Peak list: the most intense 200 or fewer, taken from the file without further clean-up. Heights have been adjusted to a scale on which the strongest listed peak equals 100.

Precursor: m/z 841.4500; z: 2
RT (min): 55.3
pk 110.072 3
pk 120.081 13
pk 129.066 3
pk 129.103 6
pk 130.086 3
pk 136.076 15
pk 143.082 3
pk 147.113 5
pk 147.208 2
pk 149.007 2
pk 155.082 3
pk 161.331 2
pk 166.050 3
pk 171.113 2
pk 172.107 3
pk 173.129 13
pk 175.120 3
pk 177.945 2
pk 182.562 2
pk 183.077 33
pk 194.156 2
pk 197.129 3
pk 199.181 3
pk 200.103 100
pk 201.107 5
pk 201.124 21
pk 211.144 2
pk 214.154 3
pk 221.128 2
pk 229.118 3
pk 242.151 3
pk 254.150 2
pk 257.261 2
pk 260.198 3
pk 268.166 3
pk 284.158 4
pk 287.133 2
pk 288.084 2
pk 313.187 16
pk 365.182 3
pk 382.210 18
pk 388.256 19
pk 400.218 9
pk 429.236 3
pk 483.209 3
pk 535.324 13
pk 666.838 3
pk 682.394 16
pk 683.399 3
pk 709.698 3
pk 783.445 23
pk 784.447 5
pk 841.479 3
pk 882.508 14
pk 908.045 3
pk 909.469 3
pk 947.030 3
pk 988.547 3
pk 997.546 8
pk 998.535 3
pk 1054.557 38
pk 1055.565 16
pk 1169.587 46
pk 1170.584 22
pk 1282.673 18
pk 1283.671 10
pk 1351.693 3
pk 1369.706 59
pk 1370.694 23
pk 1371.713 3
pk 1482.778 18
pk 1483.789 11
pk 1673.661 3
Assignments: 147.113 y1 +K, 260.198 y2 +L, 388.256 y4 +GA, 535.324 y5 +F, 682.394 y6 +F, 783.445 y7 +T, 882.508 y8 +V, 997.546 y9 +D, 1054.557 y10 +G, 1169.587 y11 +D, 1282.673 y12 +L, 1369.706 y13 +S, 1482.778 y14 +I, 200.103 b2 +AQ, 313.187 b3 +I, 400.218 b4 +S, 129.103 y1-H2O, 130.086 y1-NH3, 1351.693 y13-H2O, 183.077 b2-NH3, 382.210 b4-H2O, 172.107 a2, 129.066 internal GA, 173.129 internal IS-CO, 201.124 internal IS, 214.154 internal QI-CO, 229.118 internal LD, 242.151 internal QI, 288.084 internal DGD, 429.236 internal ISLD, 120.081 Imm-F, 201.107 b2 iso1, 683.399 y6 iso1, 784.447 y7 iso1, 1055.565 y10 iso1, 1170.584 y11 iso1, 1283.671 y12 iso1, 1483.789 y14 iso1
Putative peptide: AQISLDGDVTFFGALK
Certainty: 0.90
Elemental formula: C77H120N18O24 | Bonds covered: 13 of 15 | Organism: Homo sapiens | Residues the ladder does not order: A1-Q2, G13-A14

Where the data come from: The sample comes from Homo sapiens. Fragmentation method: HCD.